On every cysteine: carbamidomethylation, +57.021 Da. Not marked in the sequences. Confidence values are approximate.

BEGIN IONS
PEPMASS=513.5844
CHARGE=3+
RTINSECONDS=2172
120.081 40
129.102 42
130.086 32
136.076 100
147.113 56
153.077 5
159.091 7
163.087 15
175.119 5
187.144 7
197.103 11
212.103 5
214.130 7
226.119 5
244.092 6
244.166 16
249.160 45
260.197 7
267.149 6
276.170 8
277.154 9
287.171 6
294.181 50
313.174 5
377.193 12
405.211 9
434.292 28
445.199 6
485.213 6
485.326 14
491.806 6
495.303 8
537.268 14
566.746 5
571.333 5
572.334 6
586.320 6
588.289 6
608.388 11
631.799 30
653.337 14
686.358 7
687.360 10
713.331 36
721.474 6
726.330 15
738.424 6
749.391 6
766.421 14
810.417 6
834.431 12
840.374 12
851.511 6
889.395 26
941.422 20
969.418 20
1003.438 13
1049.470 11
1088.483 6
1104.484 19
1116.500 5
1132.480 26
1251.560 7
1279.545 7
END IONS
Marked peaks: y1 +K 147.113, y2 +F 294.181, y4 +NE 537.268, y8 1049.470, y10 2+ +GR 631.799, y11 2+ +Y 713.331, b2 +LY 277.154, y1-H2O 129.102, y1-NH3 130.086, y2-H2O 276.170, y3-H2O 405.211, a2 249.160, internal PN 212.103, internal GR 214.130, internal NE 244.092, internal YGR 377.193, Imm-F 120.081, Imm-Y 136.076, Imm-W 159.091
Call: LYGRPNWDNEFK
How sure: 0.99
Elemental formula: C71H99N19O20
Precursor error: -0.0 ppm
Matched intensity: 53%
Protein match: NADPH oxidase 2 (CYBB, P04839)
Residues: 510-521
Observed mass: 1537.731 Da

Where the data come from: The biological material was derived from Homo sapiens. Fragmentation by HCD.